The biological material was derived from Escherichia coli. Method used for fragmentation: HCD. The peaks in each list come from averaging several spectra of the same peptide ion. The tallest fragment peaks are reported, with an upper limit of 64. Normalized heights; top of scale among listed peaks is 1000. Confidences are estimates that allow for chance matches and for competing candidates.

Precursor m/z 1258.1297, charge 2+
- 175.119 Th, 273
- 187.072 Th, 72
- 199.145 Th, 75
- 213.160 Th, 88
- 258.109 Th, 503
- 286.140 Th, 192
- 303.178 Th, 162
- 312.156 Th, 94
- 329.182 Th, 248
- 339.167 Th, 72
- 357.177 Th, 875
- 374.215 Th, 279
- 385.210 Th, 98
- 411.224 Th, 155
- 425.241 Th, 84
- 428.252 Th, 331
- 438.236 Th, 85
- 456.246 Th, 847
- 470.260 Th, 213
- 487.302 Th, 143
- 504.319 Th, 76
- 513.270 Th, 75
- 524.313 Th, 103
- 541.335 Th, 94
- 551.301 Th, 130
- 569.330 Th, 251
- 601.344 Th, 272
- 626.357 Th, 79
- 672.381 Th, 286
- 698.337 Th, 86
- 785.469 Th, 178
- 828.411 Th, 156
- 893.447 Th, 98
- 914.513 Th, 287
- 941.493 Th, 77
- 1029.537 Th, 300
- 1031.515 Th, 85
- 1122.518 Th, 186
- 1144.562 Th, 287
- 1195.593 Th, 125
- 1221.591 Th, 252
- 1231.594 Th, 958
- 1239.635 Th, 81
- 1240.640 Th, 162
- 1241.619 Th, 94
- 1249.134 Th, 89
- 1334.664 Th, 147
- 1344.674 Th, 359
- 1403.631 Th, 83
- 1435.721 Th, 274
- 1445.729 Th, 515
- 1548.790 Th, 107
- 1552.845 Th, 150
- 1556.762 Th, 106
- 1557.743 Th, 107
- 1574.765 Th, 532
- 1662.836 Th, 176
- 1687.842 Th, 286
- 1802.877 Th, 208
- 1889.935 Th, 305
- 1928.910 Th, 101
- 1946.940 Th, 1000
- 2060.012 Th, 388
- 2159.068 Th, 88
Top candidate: AGEVVIGSDIETLSDDELANLAQR
ID confidence: 99%
Molecular formula: C105H175N29O42
Theoretical neutral mass: 2514.2449 Da
Matched intensity: 79%
Taxon: Escherichia coli
Labelled peaks:
175.119  y1
187.072  int GE
199.145  int VV
213.160  int VI
258.109  b3
286.140  int GEV
303.178  y2
329.182  a4
339.167  b4-H2O
357.177  b4
374.215  y3
385.210  int GEVV
428.252  a5
438.236  b5-H2O
456.246  b5
487.302  y4
541.335  a6
569.330  b6
601.344  y5
626.357  b7
672.381  y6
785.469  y7
828.411  b9
914.513  y8
941.493  b10
1029.537  y9
1144.562  y10
1231.594  y11
1249.134  prec-H2O++
1344.674  y12
1445.729  y13
1556.762  y14-H2O
1557.743  y14-NH3
1574.765  y14
1687.842  y15
1802.877  y16
1889.935  y17
1928.910  y18-H2O
1946.940  y18
2060.012  y19
2159.068  y20